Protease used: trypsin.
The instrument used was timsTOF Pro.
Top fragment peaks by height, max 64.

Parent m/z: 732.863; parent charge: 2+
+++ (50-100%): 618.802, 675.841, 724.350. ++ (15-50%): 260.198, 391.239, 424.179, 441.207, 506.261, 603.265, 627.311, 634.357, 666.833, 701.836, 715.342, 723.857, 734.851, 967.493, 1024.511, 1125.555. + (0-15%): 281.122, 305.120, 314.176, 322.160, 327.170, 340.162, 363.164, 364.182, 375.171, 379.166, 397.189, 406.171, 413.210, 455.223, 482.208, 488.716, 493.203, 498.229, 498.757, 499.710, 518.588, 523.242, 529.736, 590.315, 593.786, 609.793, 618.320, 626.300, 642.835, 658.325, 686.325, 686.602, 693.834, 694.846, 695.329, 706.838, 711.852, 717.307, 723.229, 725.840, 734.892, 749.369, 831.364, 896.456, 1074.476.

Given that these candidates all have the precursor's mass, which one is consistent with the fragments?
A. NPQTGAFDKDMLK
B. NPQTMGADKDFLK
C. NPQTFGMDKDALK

Answer: A

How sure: very strong
Peak assignments:
ion	m/z
y2	260.20
y3	391.24
y4	506.26
y5	634.36
y7	896.46
y8	967.49
y9	1024.51
y10	1125.56
y11++	627.31
y12++	675.84
b3	340.16
b4	441.21
b5	498.23
b8	831.36
b10	1074.48
b11++	603.27
y11-NH3++	618.80
y12-H2O++	666.83
b4-NH3	424.18
precursor-H2O++	723.86
precursor-NH3++	724.35
int KDM	375.17
int PQTGA	455.22